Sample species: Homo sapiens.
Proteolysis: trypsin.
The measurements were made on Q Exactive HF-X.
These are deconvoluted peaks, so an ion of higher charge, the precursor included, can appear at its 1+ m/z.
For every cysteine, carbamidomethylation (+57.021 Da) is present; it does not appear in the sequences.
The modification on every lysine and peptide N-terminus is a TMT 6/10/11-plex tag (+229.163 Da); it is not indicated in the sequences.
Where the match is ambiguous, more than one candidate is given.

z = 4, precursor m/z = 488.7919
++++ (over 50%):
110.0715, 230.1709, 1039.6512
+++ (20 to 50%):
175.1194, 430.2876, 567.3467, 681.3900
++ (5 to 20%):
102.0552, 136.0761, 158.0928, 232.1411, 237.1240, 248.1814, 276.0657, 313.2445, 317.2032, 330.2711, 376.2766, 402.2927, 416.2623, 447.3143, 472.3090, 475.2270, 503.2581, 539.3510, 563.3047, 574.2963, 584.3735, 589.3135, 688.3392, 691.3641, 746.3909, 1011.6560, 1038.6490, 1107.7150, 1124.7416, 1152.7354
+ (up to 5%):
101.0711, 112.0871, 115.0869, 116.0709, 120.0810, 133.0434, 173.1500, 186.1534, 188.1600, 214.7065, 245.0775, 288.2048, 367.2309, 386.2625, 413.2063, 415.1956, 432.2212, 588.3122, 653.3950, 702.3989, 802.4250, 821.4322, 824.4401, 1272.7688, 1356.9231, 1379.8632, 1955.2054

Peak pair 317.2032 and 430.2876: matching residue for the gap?
The observed gap, 113.0844, agrees with the residue mass of leucine or isoleucine (L/I), 113.0841.

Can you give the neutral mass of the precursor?
Multiplying (m/z − 1.00728) by 4 gives a neutral mass of 1951.138 Da.

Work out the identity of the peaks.
101.07 (Q immonium), 102.06 (E immonium), 110.07 (H immonium), 112.09 (R-NH3 immonium), 158.09 (y1-NH3), 175.12 (y1), 230.17 (intact tag), 317.20 (b1), 402.29 (a2), 415.20 (y3-NH3), 430.29 (b2), 432.22 (y3), 472.31 (int. NK), 503.26 (y4), 539.35 (a3), 567.35 (b3), 574.30 (y5), 653.40 (a4), 681.39 (b4), 688.34 (y6), 1038.65 (b5)

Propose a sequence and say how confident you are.
SLHNKLLNAAQER
Estimated confidence: 99%
Other contenders: none

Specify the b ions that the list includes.
b1, b2, b3, b4 and b5.